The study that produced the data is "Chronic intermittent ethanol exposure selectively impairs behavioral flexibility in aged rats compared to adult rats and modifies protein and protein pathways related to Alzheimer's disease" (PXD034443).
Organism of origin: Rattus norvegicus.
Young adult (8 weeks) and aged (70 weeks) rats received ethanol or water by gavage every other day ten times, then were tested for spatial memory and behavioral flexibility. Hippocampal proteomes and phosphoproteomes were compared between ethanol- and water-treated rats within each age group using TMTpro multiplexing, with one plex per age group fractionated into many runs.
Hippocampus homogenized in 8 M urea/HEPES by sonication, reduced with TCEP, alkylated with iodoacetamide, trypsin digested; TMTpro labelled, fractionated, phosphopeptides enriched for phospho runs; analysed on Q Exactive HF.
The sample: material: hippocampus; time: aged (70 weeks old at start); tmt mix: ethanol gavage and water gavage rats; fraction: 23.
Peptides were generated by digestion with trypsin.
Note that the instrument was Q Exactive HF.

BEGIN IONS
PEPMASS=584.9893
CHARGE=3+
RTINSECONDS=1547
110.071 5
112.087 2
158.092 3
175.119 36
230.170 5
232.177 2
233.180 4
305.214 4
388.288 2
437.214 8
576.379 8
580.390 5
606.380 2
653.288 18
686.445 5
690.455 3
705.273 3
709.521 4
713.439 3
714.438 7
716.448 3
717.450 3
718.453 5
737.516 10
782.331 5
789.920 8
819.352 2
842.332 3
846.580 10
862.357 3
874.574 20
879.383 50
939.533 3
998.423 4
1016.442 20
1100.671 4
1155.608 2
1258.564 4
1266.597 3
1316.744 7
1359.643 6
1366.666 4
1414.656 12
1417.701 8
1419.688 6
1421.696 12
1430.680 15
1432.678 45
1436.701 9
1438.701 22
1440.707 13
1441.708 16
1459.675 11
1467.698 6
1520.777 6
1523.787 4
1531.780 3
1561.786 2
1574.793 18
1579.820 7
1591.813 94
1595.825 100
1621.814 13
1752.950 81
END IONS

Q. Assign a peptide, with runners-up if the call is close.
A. [+304.2071]-K[+304.2071]HPESEFDR
Confidence in the match: high
Also possible: nothing close

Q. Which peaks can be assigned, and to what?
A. 110.071 imm. H, 112.087 imm. R-NH3, 158.092 y1-NH3, 175.119 y1, 305.214 tag ion, 437.214 y3, 653.288 y5, 705.273 internal PESEFD, 709.521 a1, 737.516 b1, 782.331 y6, 789.920 b8++, 846.580 a2, 862.357 y7-NH3, 874.574 b2, 879.383 y7, 998.423 y8-H2O, 1016.442 y8, 1100.671 b4, 1316.744 b6, 1752.950 parent

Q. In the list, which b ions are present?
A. b1, b2, b4, b6 and b8.